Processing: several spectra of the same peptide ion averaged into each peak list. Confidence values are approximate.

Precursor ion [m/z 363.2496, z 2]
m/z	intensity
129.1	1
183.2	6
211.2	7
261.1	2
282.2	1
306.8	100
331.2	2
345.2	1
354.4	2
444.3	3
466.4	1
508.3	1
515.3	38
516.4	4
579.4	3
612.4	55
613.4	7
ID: LPALLAK
Match probability: 0.60
Other contenders: IPAIIAK (0.40)
I/L variants: identical fragment masses.
Peak annotations (first sequence): 129.1 = y1-H2O | 183.2 = a2 | 211.2 = b2 | 282.2 = b3 | 306.8 = y6(2+) | 331.2 = y3 | 354.4 = p-H2O(2+) | 444.3 = y4 | 508.3 = b5 | 515.3 = y5 | 516.4 = y5 iso1 | 579.4 = b6 | 612.4 = y6 | 613.4 = y6 iso1

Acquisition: Sample source (organism): Schizosaccharomyces pombe. Peptide fragmentation: CID. Expect fragment mass errors of up to 0.5 m/z.